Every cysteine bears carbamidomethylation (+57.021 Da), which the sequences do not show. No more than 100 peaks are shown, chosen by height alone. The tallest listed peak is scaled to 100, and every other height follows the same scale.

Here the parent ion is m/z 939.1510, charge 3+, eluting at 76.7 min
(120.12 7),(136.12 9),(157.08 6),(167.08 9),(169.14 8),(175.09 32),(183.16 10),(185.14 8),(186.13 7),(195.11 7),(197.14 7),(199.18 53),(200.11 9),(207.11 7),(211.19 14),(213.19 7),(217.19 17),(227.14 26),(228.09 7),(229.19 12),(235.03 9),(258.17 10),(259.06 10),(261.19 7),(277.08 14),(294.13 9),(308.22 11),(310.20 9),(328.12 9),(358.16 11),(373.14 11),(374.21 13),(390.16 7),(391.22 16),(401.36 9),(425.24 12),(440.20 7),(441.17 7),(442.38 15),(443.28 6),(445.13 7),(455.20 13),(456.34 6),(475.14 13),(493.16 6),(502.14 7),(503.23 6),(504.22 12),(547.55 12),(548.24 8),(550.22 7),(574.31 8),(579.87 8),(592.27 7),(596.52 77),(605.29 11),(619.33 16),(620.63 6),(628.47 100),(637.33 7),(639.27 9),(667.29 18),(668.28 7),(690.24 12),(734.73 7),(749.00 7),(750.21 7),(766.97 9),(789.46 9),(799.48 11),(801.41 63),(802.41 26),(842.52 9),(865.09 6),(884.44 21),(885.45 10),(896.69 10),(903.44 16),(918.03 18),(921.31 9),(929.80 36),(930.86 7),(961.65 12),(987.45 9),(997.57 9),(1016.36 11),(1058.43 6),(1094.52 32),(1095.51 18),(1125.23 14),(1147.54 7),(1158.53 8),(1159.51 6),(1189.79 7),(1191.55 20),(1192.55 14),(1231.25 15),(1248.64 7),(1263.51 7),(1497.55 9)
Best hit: IIM[+15.9949]EYLDERFPHPPLM[+15.9949]PVYPVAR
Match confidence: 0.99
Lower-ranked matches: n/a
Elemental formula: C131H199N31O34S2; Monoisotopic mass: 2814.4237 Da; Mass error: +2.6 ppm; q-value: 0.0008; Stretches of unproven order: E4-D7, E8-H12, P14-M16, P17-V18, P20-A22
Ion assignments:
m/z 175.09: y1
m/z 442.38: y4
m/z 605.29: y5
m/z 801.41: y7
m/z 401.36: y7^2
m/z 1158.53: y10
m/z 628.47: y11^2
m/z 961.65: y16^2
m/z 227.14: b2
m/z 374.21: b3
m/z 157.08: y1-H2O
m/z 425.24: y4-NH3
m/z 199.18: a2
m/z 579.87: y10^2 or b14-H2O^3
m/z 120.12: imm. F
m/z 136.12: imm. Y
m/z 802.41: y7 13C
m/z 1159.51: y10 13C

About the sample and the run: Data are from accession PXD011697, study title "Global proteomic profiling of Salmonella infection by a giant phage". Species of origin: Salmonella phage SPN3US. Sample conditions: material: cells; medium: M9CA medium with glucose. The proteins had been digested by trypsin. Which instrument? Orbitrap Fusion Lumos. Low-resolution MS/MS; allow 0.5 m/z on fragment masses.